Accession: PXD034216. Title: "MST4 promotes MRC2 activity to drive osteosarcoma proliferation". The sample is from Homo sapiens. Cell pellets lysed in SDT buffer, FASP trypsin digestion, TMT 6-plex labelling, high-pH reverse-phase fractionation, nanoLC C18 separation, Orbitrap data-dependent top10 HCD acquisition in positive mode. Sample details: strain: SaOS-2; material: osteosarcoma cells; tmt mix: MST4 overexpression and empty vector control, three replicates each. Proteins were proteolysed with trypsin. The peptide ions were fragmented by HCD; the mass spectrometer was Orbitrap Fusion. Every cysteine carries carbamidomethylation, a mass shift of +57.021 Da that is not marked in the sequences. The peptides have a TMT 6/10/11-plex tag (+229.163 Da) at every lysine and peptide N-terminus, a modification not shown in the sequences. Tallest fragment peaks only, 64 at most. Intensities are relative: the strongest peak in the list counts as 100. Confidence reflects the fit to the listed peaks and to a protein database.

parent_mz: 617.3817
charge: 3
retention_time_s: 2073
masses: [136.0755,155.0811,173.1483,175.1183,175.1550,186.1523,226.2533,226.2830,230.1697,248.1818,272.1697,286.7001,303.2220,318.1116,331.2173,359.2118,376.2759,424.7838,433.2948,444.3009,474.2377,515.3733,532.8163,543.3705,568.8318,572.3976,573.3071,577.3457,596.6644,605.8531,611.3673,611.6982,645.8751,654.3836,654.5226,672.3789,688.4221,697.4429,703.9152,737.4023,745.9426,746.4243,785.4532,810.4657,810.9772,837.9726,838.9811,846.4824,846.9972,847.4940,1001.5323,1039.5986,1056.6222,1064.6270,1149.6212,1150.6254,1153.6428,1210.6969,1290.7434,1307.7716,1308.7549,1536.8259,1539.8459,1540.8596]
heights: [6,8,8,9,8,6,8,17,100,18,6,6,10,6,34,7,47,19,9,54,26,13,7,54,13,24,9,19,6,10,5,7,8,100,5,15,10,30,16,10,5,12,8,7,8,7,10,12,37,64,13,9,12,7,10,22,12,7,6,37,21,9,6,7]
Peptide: TLVPGPPGSSRPVK
Probability correct: 99%
Molecular formula: C78[13C]8H146N20[15N]2O22
Theoretical neutral mass: 1849.1191 Da
Intensity explained: 56%
Bond coverage: 8 of 13
Explained peaks: {"y1": 376.2759, "y3": 572.3976, "y3++": 286.7001, "y8": 1056.6222, "y9++": 577.3457, "y10": 1210.6969, "y10++": 605.8531, "y11": 1307.7716, "y11++": 654.3836, "y12++": 703.9152, "b1": 331.2173, "b2": 444.3009, "b3": 543.3705, "b5": 697.4429, "y8-NH3": 1039.5986, "y9-NH3++": 568.8318, "y11-NH3": 1290.7434, "y11-NH3++": 645.8751, "a1": 303.2220, "a3": 515.3733, "parent-H2O+++": 611.3673, "parent-NH3+++": 611.6982, "internal PG": 155.0811, "intact tag": 230.1697}